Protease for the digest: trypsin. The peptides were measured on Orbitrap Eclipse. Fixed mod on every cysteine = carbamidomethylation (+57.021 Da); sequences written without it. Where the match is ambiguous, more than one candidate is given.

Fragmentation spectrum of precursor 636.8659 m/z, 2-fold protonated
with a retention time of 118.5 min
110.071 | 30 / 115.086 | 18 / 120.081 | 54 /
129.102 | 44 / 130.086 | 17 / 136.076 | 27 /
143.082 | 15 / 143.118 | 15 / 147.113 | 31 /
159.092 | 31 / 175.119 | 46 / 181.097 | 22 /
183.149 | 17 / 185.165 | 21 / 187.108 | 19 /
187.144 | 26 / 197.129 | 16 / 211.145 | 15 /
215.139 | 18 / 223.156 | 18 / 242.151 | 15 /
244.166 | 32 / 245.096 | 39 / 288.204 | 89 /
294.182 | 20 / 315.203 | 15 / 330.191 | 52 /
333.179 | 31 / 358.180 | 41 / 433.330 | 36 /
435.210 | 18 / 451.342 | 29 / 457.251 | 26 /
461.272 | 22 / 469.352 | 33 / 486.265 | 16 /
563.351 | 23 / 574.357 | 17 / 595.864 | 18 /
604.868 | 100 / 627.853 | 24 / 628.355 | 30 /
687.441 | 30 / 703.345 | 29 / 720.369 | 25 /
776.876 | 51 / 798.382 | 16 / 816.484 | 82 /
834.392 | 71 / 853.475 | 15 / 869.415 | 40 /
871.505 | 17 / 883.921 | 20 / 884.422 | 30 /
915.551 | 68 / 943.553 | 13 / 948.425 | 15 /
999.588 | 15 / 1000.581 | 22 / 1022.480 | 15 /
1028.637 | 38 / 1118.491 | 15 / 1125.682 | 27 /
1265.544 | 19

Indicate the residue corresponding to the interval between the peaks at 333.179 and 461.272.
Spacing 128.093 -> lysine (K), residue mass 128.095.

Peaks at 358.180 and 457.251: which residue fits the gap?
A gap of 99.071 fits valine (V), residue mass 99.068.

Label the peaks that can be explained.
147.11 -> y1 +K | 333.18 -> y3 +GE | 461.27 -> y4 +K | 574.36 -> y5 +I | 687.44 -> y6 +I | 816.48 -> y7 +E | 915.55 -> y8 +V | 1028.64 -> y9 +L | 1125.68 -> y10 +P | 563.35 -> y10++ | 245.10 -> b2 +M[+15.9949]P | 358.18 -> b3 +L | 457.25 -> b4 +V | 129.10 -> y1-H2O | 130.09 -> y1-NH3 | 181.10 -> b2-CH4SO | 294.18 -> b3-CH4SO | 604.87 -> precursor-CH4SO++ | 628.36 -> precursor-NH3++

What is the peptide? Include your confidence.
M[+15.9949]PLVEIIKGEK
Assignment confidence: almost certain, 99%
Lower-ranked matches: none in contention

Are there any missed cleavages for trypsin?
Yes: after K8 (1 in all).

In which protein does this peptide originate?
Probable fatty oxidation protein FadB (fadB, O53872), residues 470 to 480.